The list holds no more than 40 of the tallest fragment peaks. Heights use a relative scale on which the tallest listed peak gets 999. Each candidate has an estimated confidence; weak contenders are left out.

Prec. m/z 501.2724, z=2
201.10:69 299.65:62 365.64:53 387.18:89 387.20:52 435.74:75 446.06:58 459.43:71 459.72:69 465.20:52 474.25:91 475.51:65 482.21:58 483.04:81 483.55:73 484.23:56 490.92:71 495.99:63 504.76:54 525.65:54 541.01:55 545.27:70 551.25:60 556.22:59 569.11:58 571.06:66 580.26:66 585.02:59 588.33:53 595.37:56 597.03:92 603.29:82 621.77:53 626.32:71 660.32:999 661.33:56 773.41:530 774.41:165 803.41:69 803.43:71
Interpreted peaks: 201.10 a2; 387.18 y6(2+); 474.25 y3; 603.29 y4; 660.32 y5; 661.33 y5+i; 773.41 y6; 774.41 y6+i
Possible identities:
#1 EVLGEK[GG]GR [99%]
PTMs: a diglycine remnant of ubiquitin on K6; Monoisotopic mass: 1000.5302 Da; Precursor mass error: +0.1 ppm; Source protein: 40S ribosomal protein S3 (A0A7L5NVN2); Residues: 59-66; Order not fixed by the main ion series: E1-V2, K6-R8

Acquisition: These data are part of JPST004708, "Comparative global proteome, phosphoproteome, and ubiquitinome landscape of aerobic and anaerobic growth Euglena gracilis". Source organism: Euglena gracilis. The sample: strain: NIES-48; material: cells; treatment: aerobic; medium: nitrogen-free modified Cramer-Myers medium pH 3.5; extract: K-epsilon-GG ubiquitin remnant peptide enrichment; method: timsTOF HT, 60 min gradient, DDA. Enzymatic digestion was performed using trypsin. MS2 resolution: low (0.5 m/z tolerance).